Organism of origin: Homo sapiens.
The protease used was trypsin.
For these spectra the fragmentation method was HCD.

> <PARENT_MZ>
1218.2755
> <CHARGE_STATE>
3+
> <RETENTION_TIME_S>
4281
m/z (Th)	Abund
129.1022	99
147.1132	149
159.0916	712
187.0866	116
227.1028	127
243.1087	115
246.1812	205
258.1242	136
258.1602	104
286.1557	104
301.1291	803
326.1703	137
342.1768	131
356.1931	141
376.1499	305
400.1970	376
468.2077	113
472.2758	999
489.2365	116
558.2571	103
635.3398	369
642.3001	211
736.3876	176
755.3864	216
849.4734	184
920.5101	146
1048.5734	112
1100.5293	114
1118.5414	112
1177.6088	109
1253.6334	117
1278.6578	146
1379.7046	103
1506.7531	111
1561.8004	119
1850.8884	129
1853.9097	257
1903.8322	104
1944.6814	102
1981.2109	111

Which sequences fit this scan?
(+43.01)-AWVNQLETQTGEASKLPYDVTTEQALTYPEVK, high, 99%

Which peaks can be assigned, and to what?
129.10 is y1-H2O | 147.11 is y1 | 159.09 is immonium W | 227.10 is int. PE | 243.11 is int. NQ | 246.18 is y2 | 258.16 is int. WV-CO | 286.16 is int. WV | 301.13 is b2 | 326.17 is int. PEV | 342.18 is int. VNQ | 356.19 is int. NQL | 376.15 is int. PYD | 400.20 is b3 | 472.28 is y4 | 489.24 is int. LPYD | 635.34 is y5 | 642.30 is b5 | 736.39 is y6 | 755.39 is b6 | 849.47 is y7 | 920.51 is y8 | 1048.57 is y9 | 1177.61 is y10 | 1278.66 is y11 | 1379.70 is y12 | 1853.91 is y16

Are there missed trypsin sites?
1, after K15.

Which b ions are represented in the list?
b2, b3, b5 and b6.

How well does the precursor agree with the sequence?
The calculated value is m/z 1218.2721, and the resulting error is +2.8 ppm.